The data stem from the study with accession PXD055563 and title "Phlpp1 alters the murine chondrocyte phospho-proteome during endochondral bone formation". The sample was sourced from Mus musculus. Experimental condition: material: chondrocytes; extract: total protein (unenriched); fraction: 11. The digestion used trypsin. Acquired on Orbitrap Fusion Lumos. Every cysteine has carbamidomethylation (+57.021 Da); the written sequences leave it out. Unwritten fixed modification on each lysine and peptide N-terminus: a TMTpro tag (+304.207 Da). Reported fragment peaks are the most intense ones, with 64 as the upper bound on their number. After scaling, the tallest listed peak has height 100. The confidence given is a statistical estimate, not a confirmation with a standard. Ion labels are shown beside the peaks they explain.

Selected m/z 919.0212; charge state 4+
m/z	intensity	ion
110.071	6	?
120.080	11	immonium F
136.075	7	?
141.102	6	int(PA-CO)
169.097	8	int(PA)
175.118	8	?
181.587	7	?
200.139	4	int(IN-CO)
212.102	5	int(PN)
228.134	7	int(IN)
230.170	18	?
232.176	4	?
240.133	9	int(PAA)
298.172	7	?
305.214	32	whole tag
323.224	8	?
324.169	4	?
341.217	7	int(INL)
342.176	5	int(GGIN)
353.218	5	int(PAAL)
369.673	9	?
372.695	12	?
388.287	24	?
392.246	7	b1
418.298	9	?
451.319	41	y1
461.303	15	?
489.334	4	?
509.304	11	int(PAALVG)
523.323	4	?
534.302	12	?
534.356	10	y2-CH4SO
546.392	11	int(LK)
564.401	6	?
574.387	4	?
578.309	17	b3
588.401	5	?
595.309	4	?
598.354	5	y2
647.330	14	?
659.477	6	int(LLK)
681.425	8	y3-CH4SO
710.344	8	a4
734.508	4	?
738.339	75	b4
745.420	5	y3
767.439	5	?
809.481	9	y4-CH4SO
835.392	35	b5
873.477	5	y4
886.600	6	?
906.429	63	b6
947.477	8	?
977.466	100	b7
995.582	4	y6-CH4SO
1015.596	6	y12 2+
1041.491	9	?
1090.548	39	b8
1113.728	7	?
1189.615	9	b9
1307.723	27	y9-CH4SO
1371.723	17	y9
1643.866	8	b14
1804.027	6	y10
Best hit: SGECPAALVGGINLLLKPNTSVQFM[+15.9949]K 99%
Formula: C145[13C]21H277N35[15N]6O46S2
Theoretical neutral mass: 3672.0564 Da
Explained intensity: 73%
Organism: Mus musculus
Order not fixed by the main ion series: G2-E3, G10-L14, P18-V22